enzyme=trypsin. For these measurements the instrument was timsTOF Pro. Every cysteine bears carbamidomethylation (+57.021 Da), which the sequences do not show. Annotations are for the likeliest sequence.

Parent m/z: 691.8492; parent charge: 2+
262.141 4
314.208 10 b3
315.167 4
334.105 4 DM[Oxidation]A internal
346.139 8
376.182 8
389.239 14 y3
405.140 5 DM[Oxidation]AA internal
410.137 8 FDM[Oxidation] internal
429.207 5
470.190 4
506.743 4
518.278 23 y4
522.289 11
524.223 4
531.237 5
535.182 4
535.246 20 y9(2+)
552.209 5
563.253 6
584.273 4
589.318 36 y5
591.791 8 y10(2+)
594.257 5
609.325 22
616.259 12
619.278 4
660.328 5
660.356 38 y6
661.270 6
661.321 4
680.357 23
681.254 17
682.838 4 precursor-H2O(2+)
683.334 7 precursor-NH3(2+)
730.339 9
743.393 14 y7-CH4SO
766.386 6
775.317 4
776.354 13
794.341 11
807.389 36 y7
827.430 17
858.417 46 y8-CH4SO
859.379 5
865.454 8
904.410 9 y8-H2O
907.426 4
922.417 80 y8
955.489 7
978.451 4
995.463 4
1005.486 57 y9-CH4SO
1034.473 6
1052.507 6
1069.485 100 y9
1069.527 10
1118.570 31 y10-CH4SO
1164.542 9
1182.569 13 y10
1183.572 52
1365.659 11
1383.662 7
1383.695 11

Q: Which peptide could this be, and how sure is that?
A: SLLFDM[Oxidation]AAEIEK, probability 0.99
Another precursor seems to contribute: SLNNQFASFIDK, 2+, precursor 692.35. Ions: y2 262.141, b3 315.167, b4 429.207, y4 522.289, y5 609.325, y6 680.357, y7 827.430, y8 955.489, y9 1069.527, y10 1183.572